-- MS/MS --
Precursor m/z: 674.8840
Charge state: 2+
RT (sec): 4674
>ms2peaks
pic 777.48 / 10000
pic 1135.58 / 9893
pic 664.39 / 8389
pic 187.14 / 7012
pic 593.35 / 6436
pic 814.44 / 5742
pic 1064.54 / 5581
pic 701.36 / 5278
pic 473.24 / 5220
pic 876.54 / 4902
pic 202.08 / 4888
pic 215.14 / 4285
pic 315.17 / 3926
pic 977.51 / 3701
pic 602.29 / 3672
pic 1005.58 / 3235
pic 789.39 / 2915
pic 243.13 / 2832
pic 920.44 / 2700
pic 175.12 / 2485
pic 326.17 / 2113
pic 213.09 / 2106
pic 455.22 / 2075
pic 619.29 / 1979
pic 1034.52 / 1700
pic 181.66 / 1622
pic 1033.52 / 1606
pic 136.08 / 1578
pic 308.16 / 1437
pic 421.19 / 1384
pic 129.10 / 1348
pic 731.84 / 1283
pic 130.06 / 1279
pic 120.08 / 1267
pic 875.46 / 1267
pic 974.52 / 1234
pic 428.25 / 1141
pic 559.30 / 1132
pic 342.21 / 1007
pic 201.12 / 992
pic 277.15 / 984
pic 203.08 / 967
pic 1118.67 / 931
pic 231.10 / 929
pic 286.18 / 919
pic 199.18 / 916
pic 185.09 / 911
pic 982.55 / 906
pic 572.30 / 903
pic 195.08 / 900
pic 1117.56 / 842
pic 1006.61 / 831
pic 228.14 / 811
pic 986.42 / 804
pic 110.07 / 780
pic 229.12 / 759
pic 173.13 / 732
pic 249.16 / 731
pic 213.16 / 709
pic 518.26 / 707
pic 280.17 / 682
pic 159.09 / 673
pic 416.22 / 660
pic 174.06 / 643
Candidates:
1) ETLEVIAPLAHR 99%
PTMs: none
Matched intensity: 30%
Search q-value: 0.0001
Source protein: Bifunctional (p)ppGpp synthase/hydrolase RelA (relA, P9WHG9)
Location: 167-178
Species: Mycobacterium tuberculosis
Measured neutral mass: 1347.753 Da
Peak assignments: 110.07 [imm H]; 175.12 [y1]; 213.09 [b2-H2O]; 231.10 [b2]; 326.17 [b3-H2O]; 342.21 [int. LEV]; 455.22 [b4-H2O]; 572.30 [b5]; 593.35 [y5]; 664.39 [y6]; 777.48 [y7]; 876.54 [y8]; 1005.58 [y9]; 1118.67 [y10]
Likely also present: SNILMLGPTGC[+57.0215]GK, charge 2, m/z 674.34; its peaks: 202.08 [b2]; 315.17 [b3]; 421.19 [y4]; 428.25 [b4]; 619.29 [y6]; 789.39 [y8]; 920.44 [y9]; 1033.52 [y10]

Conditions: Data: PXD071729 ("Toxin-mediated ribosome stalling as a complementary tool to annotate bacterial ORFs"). Taxonomy: Mycobacterium tuberculosis H37Rv. Protease: trypsin. Acquisition was done on Orbitrap Eclipse.